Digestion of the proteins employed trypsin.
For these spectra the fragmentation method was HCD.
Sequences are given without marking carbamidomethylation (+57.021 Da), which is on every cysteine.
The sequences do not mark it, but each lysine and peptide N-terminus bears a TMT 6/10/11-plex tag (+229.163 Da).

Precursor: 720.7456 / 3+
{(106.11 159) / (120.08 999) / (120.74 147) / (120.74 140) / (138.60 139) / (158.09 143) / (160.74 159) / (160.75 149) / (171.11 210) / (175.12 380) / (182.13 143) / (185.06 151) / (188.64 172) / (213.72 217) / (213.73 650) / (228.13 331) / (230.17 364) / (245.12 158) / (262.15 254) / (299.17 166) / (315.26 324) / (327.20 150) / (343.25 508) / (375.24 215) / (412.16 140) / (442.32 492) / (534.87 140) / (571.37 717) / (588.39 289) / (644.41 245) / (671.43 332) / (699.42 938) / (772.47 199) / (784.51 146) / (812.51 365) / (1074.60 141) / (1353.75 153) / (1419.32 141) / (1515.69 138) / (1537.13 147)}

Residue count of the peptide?
18 amino acid residues.

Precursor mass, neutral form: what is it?
Using (m/z − 1.00728) × 3, the mass is 2159.215 Da.

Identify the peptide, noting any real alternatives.
LVEQLFDSGAVQVAVISR
Confidence in the match: confident, 99%
Not ruled out: n/a

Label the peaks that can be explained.
m/z 120.08: immonium F
m/z 158.09: y1-NH3
m/z 171.11: internal AV
m/z 175.12: y1
m/z 228.13: internal VQ
m/z 230.17: intact tag
m/z 245.12: y2-NH3
m/z 262.15: y2
m/z 299.17: internal AVQ
m/z 315.26: a1
m/z 327.20: internal VQV
m/z 343.25: b1
m/z 375.24: y3
m/z 442.32: b2
m/z 571.37: b3
m/z 644.41: y6
m/z 671.43: a4
m/z 699.42: b4
m/z 772.47: y7
m/z 784.51: a5
m/z 812.51: b5
m/z 1074.60: b7

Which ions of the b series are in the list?
b1, b2, b3, b4, b5 and b7.

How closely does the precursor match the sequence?
-0.2 ppm, based on a calculated m/z of 720.7457.